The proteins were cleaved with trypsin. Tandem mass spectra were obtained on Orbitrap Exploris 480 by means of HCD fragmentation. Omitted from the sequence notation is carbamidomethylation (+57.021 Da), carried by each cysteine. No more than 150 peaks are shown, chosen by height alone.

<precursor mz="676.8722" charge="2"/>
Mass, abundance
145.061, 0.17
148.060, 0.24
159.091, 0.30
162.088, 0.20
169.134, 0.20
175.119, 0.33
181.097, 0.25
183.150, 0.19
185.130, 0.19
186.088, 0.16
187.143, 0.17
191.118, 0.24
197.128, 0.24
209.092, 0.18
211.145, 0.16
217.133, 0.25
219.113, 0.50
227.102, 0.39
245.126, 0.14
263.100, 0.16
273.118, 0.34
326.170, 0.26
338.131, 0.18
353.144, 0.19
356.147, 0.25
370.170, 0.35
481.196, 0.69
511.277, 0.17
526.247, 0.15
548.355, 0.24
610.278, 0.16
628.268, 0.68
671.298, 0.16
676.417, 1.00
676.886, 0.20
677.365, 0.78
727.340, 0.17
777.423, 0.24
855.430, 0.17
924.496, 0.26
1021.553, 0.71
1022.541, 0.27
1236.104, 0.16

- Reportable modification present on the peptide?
  No, none to report.

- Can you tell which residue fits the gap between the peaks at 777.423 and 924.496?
  They sit 147.073 apart, and that matches phenylalanine (F) (residue mass 147.068).

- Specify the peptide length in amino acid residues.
  Number of residues: 11.

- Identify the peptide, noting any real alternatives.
  FALPFNDLLFR
Match confidence: 99%

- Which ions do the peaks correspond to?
  175.119 y1; 191.118 a2; 219.113 b2; 511.277 y8^2+; 548.355 y4; 777.423 y6; 924.496 y7; 1021.553 y8

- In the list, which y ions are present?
  y1, y4, y6, y7 and y8.

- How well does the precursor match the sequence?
  Error in ppm: +0.7 (calculated m/z 676.8717).

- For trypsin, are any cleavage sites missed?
  It has none.